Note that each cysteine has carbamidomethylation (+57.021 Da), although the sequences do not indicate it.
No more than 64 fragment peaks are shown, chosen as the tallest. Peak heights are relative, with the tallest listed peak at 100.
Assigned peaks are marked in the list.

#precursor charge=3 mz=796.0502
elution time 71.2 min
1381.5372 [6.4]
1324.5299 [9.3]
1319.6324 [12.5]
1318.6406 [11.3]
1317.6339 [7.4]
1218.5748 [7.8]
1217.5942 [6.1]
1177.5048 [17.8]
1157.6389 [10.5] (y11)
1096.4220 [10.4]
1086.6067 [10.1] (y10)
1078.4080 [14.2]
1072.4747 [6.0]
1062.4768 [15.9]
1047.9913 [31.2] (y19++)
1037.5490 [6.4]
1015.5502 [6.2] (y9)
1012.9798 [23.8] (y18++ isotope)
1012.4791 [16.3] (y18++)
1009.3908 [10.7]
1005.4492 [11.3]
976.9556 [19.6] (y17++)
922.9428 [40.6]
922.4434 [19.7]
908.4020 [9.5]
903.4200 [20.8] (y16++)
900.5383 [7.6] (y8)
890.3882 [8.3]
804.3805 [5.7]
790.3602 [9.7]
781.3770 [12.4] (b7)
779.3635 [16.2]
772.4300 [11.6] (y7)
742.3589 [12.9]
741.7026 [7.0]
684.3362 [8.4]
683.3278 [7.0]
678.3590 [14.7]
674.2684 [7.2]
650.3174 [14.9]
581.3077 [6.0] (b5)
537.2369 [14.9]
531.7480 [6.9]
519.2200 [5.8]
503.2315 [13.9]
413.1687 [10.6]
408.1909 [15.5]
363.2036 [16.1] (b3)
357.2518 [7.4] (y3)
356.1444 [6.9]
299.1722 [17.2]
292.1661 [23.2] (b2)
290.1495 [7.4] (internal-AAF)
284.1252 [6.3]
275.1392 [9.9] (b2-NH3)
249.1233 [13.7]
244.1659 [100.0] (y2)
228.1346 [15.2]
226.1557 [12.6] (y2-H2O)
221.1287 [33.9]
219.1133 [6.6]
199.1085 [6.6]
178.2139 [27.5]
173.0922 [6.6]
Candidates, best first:
1. YKAAFAECCQAADKAACLLPK (99%)
Modifications: only the fixed ones; Molecular formula: C103H164N28O31S3; Calculated mass: 2385.1279 Da; Mass error: +0.3 ppm; Bond coverage: 12 of 20; Measured neutral mass: 2385.129 Da

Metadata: Sample source (organism): Macaca mulatta. Sample details: material: depleted plasma; health: cortical injury of primary motor cortex; time: 14 days after injury (before second infusion). Digestion of the proteins employed trypsin. Which instrument and fragmentation? Orbitrap Fusion Lumos and HCD.